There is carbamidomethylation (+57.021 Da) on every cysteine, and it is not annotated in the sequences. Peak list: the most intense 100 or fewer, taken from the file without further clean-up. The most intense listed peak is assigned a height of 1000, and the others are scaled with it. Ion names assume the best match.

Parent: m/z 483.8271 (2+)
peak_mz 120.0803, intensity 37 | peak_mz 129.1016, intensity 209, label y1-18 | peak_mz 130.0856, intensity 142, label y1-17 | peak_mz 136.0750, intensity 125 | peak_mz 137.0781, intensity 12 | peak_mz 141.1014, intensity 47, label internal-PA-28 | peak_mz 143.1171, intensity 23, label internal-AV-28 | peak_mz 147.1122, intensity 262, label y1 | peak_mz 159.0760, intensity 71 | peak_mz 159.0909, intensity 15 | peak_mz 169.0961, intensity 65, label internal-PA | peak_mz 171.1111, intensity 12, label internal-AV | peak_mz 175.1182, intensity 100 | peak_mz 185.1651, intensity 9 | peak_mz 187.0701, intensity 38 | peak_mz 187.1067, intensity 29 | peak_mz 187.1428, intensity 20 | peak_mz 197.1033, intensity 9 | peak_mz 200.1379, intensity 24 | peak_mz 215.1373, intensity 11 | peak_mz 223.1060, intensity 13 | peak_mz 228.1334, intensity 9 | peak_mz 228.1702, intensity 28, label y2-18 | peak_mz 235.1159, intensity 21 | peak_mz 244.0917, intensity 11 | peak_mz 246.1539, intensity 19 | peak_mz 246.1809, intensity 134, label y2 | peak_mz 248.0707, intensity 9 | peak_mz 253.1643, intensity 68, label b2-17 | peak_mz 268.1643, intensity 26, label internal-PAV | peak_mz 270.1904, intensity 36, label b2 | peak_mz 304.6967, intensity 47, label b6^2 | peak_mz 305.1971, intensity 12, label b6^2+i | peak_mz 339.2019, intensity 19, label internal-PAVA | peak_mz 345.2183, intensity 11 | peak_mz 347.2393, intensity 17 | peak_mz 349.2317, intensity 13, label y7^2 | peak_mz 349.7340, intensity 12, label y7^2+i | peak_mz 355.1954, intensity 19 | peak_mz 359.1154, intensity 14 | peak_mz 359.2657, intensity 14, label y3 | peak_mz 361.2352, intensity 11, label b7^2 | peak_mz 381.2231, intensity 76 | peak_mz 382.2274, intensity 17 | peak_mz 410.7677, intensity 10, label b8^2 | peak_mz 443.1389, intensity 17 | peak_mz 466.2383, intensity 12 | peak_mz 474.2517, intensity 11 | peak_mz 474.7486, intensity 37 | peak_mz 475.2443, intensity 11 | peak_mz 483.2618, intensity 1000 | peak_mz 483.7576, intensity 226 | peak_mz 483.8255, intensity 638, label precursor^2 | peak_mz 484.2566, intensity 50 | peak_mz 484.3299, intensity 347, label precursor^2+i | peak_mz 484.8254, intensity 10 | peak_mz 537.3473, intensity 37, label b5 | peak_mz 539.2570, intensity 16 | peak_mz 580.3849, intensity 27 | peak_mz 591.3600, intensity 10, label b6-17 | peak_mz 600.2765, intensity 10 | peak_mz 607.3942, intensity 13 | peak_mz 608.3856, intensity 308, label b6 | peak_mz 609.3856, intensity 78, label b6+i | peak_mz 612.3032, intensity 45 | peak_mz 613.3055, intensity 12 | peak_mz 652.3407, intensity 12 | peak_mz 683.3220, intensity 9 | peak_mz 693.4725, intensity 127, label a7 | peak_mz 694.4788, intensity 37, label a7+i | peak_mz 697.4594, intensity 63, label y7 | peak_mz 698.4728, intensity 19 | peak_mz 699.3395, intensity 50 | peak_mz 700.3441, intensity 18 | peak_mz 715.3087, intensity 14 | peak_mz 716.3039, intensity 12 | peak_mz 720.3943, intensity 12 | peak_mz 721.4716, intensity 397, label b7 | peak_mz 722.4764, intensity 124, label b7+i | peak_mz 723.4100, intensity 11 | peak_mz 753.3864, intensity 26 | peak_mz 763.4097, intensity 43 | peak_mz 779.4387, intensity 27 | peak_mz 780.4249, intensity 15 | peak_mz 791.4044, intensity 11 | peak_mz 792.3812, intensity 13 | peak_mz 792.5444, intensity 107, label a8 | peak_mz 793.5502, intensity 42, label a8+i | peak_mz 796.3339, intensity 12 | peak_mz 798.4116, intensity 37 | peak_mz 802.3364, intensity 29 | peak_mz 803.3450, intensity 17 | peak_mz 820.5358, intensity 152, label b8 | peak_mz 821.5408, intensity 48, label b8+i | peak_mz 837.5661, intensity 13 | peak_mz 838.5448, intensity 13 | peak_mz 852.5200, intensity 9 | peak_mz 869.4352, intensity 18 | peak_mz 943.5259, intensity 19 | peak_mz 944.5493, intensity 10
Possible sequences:
1) LRPAVAIVK | 0.98
Molecular formula: C45H83N13O10; Calculated mass: 965.6386 Da; Matched intensity: 58%; Bonds covered: 5 of 8; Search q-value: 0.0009; Protein: Acyl-CoA dehydrogenase family member 9, mitochondrial (acdh-13, H2KYN3); Protein's organism: Caenorhabditis elegans; Observed mass: 965.640 Da

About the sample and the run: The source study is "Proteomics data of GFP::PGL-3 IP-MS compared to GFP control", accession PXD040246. This sample is of Caenorhabditis elegans origin. Conditions of this sample: material: embryos; treatment: heat stress (26 °C); extract: GFP-Trap immunoprecipitation. Digestion of the proteins employed trypsin. Mass spectrometer Orbitrap Exploris 480, fragmentation HCD.